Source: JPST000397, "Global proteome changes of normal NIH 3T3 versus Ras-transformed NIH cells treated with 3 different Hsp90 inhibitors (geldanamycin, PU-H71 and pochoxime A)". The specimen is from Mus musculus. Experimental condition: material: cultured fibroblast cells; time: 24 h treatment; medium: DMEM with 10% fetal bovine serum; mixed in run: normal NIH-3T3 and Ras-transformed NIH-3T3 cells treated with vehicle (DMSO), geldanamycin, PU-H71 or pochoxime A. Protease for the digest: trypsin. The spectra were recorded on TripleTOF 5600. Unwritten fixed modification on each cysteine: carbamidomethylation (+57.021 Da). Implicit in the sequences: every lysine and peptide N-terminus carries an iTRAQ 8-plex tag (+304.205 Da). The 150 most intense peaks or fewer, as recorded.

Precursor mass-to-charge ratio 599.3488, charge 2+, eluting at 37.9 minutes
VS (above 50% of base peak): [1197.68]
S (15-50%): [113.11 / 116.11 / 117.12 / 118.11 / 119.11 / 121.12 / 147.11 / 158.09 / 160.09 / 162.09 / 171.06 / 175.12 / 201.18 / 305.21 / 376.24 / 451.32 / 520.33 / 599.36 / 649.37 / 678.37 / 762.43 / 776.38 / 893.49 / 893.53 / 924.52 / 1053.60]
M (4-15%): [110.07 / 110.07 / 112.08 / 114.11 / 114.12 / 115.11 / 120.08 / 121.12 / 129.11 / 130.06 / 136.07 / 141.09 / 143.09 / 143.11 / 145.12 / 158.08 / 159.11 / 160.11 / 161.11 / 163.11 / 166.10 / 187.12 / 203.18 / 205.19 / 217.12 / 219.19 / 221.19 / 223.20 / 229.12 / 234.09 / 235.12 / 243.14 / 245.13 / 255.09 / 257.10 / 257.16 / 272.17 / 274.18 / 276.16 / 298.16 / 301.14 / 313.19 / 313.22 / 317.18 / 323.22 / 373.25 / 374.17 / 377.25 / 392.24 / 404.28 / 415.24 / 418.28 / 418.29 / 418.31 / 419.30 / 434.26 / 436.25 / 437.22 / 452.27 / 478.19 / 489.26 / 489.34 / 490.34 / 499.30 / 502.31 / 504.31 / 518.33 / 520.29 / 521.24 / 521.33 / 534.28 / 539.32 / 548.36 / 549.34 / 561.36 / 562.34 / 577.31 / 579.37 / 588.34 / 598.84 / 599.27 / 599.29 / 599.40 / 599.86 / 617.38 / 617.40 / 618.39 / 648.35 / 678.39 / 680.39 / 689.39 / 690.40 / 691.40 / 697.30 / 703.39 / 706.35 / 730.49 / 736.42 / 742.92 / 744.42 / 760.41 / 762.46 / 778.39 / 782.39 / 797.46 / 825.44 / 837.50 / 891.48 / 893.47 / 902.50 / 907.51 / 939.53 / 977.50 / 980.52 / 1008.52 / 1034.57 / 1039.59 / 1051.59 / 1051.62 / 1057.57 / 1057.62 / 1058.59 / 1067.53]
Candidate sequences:
#1 MIEFVVR - 99%
Modified residues: only the fixed ones; Molecular formula: C48[13C]7H92N13[15N]O13S; Calculated mass: 1196.6894 Da; Error: -5.3 ppm; Cleavages seen: 6 of 6; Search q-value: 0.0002; Protein match: U2 snRNP-associated SURP motif-containing protein (U2surp, Q6NV83); Position in protein: 434-440; Observed mass: 1196.683 Da; Order not fixed by the main ion series: none
Peak assignments:
175.12	y1
274.18	y2
373.25	y3
520.33	y4
649.37	y5
762.46	y6
436.25	b1
549.34	b2
678.37	b3
825.44	b4
924.52	b5
158.09	y1-NH3
257.16	y2-NH3
502.31	y4-H2O
129.11	immonium R
113.11	reporter
114.11	reporter
114.12	reporter
115.11	reporter
116.11	reporter
117.12	reporter
118.11	reporter
119.11	reporter
121.12	reporter